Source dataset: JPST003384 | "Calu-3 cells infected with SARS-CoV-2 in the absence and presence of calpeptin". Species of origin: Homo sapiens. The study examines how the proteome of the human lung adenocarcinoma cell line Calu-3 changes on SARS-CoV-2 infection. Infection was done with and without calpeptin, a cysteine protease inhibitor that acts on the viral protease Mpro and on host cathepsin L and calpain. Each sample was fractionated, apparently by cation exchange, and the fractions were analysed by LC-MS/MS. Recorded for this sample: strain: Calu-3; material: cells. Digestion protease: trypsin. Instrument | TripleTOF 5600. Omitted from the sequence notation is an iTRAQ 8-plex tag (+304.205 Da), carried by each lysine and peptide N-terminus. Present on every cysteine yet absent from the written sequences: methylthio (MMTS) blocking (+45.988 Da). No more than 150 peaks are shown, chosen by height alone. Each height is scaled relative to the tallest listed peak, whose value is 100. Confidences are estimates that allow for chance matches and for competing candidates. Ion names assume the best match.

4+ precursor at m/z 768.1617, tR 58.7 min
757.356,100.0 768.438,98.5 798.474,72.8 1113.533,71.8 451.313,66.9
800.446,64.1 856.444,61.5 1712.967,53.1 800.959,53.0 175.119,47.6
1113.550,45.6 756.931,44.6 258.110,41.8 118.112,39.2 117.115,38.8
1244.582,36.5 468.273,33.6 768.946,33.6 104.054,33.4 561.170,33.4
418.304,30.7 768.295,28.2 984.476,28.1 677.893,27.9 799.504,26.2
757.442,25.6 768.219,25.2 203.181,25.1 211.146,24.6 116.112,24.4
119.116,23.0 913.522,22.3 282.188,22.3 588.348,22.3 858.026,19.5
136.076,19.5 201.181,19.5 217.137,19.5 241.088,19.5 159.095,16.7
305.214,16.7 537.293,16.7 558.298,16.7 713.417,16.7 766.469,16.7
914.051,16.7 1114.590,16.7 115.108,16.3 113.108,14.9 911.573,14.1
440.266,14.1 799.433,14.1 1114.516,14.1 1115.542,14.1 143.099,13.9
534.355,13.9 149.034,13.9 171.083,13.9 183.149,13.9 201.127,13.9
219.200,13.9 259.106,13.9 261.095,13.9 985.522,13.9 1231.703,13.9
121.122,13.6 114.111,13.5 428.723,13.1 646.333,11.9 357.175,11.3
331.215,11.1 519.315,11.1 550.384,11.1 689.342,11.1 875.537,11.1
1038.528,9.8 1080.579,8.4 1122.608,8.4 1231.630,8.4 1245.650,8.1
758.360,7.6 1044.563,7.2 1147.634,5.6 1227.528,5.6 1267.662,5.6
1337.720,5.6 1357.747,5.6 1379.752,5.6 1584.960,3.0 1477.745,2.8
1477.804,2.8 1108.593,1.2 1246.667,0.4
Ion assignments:
y1 +R: 175.119
y3 +GV: 331.215
y6 +AVS: 588.348
y8 +PI: 798.474
y9 +I: 911.573
y13(2+): 677.893
y14(2+) +A: 713.417
y15(2+) +S: 756.931
y16(2+) +S: 800.446
y17 +L: 1712.967
y18(2+) +I: 913.522
b1 +Y: 468.273
b4 +SSD: 757.356
b5 +V: 856.444
b6 +Q: 984.476
b7 +E: 1113.533
b8 +M: 1244.582
b2-H2O: 537.293
b8-NH3: 1227.528
int(IP-CO): 183.149
int(IP): 211.146
int(QE): 258.110
int(VQE): 357.175
immonium M: 104.054
immonium Y: 136.076
intact tag: 305.214
reporter: 113.108
reporter: 114.111
reporter: 115.108
reporter: 116.112
reporter: 117.115
reporter: 118.112
reporter: 119.116
reporter: 121.122
b4 isotope: 758.360
Peptide call: YSSDVQEMILSSATADRIPIAVSGVR
How sure: very strong
Alternatives: -
Mods: only the fixed ones; Chemical formula: C125[13C]7H221N36[15N]O44S; Calculated monoisotopic mass: 3068.6119 Da; Bond coverage: 16 of 25; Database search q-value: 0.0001; From protein: Stalled ribosome sensor GCN1 (GCN1, Q92616); Residues the ladder does not order: S2-D4, T14-R17, P19-I20, A21-S23, G24-V25